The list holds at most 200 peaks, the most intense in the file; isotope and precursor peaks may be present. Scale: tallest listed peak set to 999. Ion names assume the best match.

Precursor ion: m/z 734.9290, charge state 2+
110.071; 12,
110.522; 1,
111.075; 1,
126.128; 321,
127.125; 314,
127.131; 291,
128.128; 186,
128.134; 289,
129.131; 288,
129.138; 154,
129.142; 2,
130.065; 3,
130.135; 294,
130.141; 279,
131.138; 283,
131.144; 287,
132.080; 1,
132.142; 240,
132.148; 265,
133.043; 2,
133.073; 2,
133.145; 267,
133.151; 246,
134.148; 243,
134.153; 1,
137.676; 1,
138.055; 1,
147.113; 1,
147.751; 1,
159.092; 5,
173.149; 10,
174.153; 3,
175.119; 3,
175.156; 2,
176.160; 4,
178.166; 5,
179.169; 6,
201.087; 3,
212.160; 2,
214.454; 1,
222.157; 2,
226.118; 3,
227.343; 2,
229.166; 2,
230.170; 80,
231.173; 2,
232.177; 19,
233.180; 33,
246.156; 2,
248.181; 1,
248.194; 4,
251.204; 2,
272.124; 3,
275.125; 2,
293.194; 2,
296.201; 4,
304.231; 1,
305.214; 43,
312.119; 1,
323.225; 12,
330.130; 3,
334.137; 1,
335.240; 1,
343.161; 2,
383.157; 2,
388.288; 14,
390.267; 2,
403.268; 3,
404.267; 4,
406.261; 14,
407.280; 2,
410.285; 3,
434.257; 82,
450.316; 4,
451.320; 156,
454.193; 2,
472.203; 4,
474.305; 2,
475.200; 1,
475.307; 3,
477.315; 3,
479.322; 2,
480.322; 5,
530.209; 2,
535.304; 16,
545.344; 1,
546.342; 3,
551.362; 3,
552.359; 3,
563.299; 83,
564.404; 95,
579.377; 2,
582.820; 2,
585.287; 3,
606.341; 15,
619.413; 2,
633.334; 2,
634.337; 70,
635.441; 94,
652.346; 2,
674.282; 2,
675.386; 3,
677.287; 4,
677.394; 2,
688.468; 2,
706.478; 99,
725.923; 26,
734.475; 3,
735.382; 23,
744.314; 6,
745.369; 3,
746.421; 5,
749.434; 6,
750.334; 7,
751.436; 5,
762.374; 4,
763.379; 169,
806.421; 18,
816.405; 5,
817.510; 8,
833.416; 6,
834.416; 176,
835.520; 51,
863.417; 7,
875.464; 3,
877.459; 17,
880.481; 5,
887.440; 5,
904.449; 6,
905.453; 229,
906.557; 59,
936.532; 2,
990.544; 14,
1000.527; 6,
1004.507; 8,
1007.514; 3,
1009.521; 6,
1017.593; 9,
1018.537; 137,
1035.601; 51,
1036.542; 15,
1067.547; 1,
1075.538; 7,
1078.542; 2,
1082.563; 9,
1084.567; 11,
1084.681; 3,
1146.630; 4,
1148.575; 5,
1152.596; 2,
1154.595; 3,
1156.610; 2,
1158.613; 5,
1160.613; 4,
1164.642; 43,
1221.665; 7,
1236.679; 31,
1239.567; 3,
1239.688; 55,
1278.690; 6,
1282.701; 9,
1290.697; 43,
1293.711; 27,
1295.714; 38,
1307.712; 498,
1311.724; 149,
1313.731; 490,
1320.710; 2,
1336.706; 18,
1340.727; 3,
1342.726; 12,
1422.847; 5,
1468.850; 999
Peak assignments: y1 +K[TMTpro] = 451.32, y2 +L = 564.40, y3 +A = 635.44, y4 +A = 706.48, y5 +E = 835.52, y6 +A = 906.56, y7 +E = 1035.60, b1 +[TMTpro]-E = 434.26, b2 +E = 563.30, b3 +A = 634.34, b4 +E = 763.38, b5 +A = 834.42, b6 +A = 905.45, b7 +L = 1018.54, y4-H2O = 688.47, y5-H2O = 817.51, y7-H2O = 1017.59, b4-H2O = 745.37, b5-H2O = 816.41, b6-H2O = 887.44, b7-H2O = 1000.53, a1 = 406.26, a2 = 535.30, a3 = 606.34, a4 = 735.38, a5 = 806.42, a6 = 877.46, a7 = 990.54, precursor-H2O++ = 725.92, precursor = 1468.85, int AEA = 272.12, int EAE-H2O = 312.12, int EAE = 330.13, int AEAA = 343.16, tag ion = 305.21, tag reporter = 126.13, tag reporter = 127.13, tag reporter = 127.13, tag reporter = 128.13, tag reporter = 128.13, tag reporter = 129.13, tag reporter = 129.14, tag reporter = 129.14, tag reporter = 130.14, tag reporter = 130.14, tag reporter = 131.14, tag reporter = 131.14, tag reporter = 132.14, tag reporter = 132.15, tag reporter = 133.15, tag reporter = 133.15, tag reporter = 134.15, tag reporter = 134.15
Sequence: [TMTpro]-EEAEAALK[TMTpro]
Probability correct: 99%
Mods: a TMTpro tag on the N-terminus and a TMTpro tag on K8
Share of listed intensity explained: 78%
Cleavages seen: 7 of 7
Organism: Rattus norvegicus
Residues whose order the peaks leave open: none

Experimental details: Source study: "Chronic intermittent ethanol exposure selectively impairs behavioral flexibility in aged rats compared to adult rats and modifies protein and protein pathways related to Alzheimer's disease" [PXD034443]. The sample was sourced from Rattus norvegicus. Experimental condition: material: hippocampus; time: young adult (8 weeks old at start); tmt mix: ethanol gavage and water gavage rats; fraction: 14. The sample was digested using trypsin. Acquired on Q Exactive HF.